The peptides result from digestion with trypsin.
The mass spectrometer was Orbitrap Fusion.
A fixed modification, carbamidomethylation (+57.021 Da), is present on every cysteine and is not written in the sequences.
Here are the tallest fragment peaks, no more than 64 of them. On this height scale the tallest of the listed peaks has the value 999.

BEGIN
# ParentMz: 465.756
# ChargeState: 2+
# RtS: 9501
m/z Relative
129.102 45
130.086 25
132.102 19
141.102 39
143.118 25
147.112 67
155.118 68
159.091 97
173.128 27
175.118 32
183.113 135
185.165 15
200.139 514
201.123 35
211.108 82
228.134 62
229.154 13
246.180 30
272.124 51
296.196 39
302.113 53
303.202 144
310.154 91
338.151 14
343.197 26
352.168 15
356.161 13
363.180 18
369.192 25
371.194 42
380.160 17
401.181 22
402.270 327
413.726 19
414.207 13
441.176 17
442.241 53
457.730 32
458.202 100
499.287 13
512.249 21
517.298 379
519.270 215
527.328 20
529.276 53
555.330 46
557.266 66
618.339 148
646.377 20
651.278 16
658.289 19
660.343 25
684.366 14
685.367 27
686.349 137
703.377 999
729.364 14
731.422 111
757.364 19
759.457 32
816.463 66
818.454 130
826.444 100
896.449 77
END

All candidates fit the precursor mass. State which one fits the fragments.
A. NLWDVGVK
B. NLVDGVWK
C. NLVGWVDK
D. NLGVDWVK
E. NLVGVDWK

A
Matched b and y ions per candidate: 8 for A, 4 for B, 4 for C, 5 for D and 4 for E.

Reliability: 99%
What each peak is: {"y(6)": 703.38, "a(2)": 200.14, "y(5)": 517.30, "y(4)": 402.27, "y(3)": 303.20, "y(6)-NH3": 686.35, "internal-WDVG": 458.20, "W immonium": 159.09, "b(2)-NH3": 211.11, "y(1)": 147.11, "y(7)": 816.46, "b(2)": 228.13, "internal-WD": 302.11, "internal-DVG": 272.12, "y(1)-H2O": 129.10, "internal-DVGV": 371.19, "y(2)": 246.18, "y(6)-H2O": 685.37, "y(1)-NH3": 130.09, "internal-WDV": 401.18, "y(5)-H2O": 499.29, "y(2)-NH3": 229.15}